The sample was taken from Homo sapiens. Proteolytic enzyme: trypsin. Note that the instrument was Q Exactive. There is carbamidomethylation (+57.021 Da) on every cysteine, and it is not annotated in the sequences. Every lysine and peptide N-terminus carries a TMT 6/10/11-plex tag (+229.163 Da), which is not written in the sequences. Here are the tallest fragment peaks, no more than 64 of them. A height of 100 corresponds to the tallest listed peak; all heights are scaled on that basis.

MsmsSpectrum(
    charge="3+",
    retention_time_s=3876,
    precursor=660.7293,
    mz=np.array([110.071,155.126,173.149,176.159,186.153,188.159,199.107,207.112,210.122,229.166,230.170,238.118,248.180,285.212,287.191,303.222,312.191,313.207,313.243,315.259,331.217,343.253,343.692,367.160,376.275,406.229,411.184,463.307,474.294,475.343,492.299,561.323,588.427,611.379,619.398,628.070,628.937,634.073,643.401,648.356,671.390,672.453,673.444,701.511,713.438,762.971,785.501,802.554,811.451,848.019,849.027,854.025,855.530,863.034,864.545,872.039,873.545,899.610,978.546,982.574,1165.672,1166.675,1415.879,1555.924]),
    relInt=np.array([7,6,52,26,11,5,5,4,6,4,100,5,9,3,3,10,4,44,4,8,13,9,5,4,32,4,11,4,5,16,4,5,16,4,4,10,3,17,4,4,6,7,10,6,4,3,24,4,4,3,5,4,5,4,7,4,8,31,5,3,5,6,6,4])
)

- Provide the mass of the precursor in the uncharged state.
  First m/z − 1.00728, then × 3: 1979.166 Da.

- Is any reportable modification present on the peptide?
  Yes, the peptide carries phosphorylation on T1.

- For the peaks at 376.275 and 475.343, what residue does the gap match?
  Difference 99.068, in line with valine (V) (residue mass 99.068).

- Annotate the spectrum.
  * 376.275 = y1 +K
* 475.343 = y2 +V
* 588.427 = y3 +L
* 701.511 = y4 +I
* 802.554 = y5 +T
* 899.610 = y6 +P
* 628.937 = y7++ +K
* 672.453 = y8++ +S
* 785.501 = y10++ +PE
* 411.184 = b1 +T[Phospho]
* 492.299 = b5-H3PO4++
* 628.070 = p-H3PO4+++
* 312.191 = internal-PTI
* 643.401 = internal-SKPT
* 671.390 = internal-PESK
* 230.170 = intact tag

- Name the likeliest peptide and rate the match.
  T[Phospho]PESKPTILVK
P(correct): 99%
Other contenders: none found

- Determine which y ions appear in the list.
  y1, y2, y3, y4, y5, y6, y7, y8 and y10.

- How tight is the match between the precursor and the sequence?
  The mass error is -0.8 ppm, as the calculated m/z is 660.7298.